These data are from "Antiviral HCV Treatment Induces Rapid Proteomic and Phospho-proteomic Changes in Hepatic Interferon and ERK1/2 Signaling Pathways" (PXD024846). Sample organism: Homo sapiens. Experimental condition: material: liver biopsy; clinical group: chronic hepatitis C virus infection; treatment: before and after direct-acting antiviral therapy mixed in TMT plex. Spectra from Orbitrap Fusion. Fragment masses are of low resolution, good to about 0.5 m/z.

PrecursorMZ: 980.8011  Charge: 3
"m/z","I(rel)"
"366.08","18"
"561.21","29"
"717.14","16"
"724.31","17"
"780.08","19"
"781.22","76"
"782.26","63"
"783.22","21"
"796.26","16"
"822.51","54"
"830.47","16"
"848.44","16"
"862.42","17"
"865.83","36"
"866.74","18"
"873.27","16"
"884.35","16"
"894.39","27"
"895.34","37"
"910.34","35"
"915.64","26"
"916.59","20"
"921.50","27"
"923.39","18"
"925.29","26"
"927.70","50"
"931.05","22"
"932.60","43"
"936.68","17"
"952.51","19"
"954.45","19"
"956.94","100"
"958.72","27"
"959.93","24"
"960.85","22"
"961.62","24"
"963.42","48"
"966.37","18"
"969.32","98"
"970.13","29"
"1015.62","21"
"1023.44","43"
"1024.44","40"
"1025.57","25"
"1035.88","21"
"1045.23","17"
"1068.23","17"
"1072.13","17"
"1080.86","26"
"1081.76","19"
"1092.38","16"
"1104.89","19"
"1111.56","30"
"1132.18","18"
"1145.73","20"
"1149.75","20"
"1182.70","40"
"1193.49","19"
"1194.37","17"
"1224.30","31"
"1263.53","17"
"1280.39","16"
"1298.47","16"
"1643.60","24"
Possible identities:
* (+229.16)-ST(+79.97)GQLNLSTSPINSSSYLGYNSNAR (55%)
* (+229.16)-S(+79.97)TGQLNLSTSPINSSSYLGYNSNAR (35%)
Source protein: Protein furry homolog-like (FRYL, O94915); Position in protein: 1914-1938; Neutral mass: 2939.381 Da
Assigned peaks for the first candidate:
ion	m/z
y5	561.21
y13²⁺	717.14
y6	724.31
y7	781.22
b5	796.26
y16²⁺	865.83
y8	894.39
b6	910.34
b7	1023.44
b8-H2O	1092.38
y22²⁺ or b9-H2O	1193.49
y24-H3PO4²⁺	1263.53
b10	1298.47